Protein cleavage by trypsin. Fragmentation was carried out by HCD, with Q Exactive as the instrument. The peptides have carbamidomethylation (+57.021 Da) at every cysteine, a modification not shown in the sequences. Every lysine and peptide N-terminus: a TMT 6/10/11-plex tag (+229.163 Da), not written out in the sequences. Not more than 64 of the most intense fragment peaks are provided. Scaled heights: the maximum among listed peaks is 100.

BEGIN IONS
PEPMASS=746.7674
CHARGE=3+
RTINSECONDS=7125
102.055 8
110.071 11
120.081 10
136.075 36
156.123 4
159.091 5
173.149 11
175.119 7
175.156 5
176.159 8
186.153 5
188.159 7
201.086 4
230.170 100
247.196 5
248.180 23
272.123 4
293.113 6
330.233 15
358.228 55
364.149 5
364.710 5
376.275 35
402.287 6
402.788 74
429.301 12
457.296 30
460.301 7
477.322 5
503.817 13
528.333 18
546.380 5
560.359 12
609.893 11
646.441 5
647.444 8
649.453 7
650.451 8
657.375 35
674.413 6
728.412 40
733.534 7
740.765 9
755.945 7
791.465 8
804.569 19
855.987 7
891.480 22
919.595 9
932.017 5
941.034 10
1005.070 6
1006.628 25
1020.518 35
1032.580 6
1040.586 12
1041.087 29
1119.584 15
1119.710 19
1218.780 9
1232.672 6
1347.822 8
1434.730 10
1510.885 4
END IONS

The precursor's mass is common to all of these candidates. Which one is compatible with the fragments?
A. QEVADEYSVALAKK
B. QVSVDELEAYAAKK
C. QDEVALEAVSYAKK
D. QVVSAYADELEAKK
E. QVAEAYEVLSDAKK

QVAEAYEVLSDAKK, option E. Matching the b and y ions to the spectrum gives 10 for A, 9 for B, 8 for C, 9 for D and 30 for E.

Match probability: 99%
What each peak is: 230.170 -> cleaved tag | 402.788 -> y3 2+ | 358.228 -> b1 | 728.412 -> b5 | 136.075 -> Y immonium | 376.275 -> y1 | 657.375 -> b4 | 1020.518 -> b7 | 457.296 -> b2 | 1006.628 -> y5 | 891.480 -> b6 | 804.569 -> y3 | 1119.710 -> y6 | 528.333 -> b3 | 330.233 -> a1 | 1119.584 -> b8 | 503.817 -> y5 2+ | 429.301 -> a2 | 560.359 -> y6 2+ | 609.893 -> y7 2+ | 1434.730 -> b11 | 941.034 -> y13 2+ | 919.595 -> y4 | 740.765 -> prec-H2O 3+ | 1218.780 -> y7 | 1347.822 -> y8 | 102.055 -> E immonium | 791.465 -> y10 2+ | 733.534 -> y2 | 755.945 -> y9 2+ | 460.301 -> y4 2+ | 855.987 -> y11 2+ | 1232.672 -> b9 | 293.113 -> internal YE | 674.413 -> y8 2+ | 932.017 -> b13 2+ | 364.149 -> internal EAY | 1510.885 -> y9 | 201.086 -> internal AE | 272.123 -> internal AEA